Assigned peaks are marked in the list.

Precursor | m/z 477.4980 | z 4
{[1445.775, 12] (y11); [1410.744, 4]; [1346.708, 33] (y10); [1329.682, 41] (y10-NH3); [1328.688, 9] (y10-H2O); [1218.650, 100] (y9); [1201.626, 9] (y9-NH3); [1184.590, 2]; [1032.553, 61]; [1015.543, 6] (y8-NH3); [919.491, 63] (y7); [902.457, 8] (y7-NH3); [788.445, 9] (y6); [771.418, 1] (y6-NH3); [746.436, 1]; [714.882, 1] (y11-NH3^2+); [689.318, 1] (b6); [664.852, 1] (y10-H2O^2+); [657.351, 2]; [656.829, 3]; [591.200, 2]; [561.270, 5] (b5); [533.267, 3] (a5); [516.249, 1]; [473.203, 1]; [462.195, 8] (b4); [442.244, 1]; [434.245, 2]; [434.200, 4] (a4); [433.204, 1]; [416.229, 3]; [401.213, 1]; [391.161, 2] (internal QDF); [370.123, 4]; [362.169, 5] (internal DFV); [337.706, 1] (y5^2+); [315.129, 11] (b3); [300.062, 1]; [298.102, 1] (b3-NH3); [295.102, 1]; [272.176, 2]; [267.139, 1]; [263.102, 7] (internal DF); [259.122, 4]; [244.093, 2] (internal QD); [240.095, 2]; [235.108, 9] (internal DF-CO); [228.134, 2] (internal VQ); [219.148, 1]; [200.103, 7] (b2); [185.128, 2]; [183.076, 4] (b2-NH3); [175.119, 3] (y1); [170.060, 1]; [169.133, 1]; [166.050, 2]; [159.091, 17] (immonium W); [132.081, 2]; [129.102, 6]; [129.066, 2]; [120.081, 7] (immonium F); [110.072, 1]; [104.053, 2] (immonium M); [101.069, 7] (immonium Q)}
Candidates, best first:
  AQDFVQWLMNTKRNR (confidence 0.99)
Mods: none | Formula: C83H131N27O23S | Calculated mass: 1905.9632 Da | Mass error: -0.2 ppm | Share of listed intensity explained: 77% | Backbone bonds with an ion: 9 of 14 | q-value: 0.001

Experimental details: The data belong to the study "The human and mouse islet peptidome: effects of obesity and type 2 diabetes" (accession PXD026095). The study covers Homo sapiens and Mus musculus. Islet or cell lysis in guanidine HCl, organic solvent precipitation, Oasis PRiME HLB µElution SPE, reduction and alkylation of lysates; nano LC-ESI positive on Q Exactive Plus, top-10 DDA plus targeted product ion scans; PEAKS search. Digestion enzyme: none used.